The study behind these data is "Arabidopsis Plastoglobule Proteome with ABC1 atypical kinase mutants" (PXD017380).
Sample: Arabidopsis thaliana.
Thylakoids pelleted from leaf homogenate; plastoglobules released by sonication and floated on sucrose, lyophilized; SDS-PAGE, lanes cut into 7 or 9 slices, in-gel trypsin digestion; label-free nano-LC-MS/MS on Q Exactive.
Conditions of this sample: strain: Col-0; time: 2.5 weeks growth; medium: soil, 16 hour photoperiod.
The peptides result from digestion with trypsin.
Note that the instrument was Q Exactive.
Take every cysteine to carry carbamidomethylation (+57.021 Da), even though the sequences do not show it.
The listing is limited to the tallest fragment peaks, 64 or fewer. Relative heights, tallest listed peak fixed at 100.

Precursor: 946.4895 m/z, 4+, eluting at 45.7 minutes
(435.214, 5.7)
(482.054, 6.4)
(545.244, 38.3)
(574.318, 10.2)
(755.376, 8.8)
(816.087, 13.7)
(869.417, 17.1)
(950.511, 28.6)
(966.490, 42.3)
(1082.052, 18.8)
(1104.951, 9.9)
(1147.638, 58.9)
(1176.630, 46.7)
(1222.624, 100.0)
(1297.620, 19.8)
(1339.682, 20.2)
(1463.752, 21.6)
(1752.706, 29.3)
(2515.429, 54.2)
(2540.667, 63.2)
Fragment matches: 1147.64 (y10), 574.32 (y10²⁺), 950.51 (y17²⁺), 1222.62 (y23²⁺), 966.49 (b11), 1176.63 (b13), 1339.68 (b14)
Matches:
#1 IGGGPLGEGLDPLYPGGAFDPLNLAEDPEAFSELKVK (tentative, 60%)
Observed mass: 3781.929 Da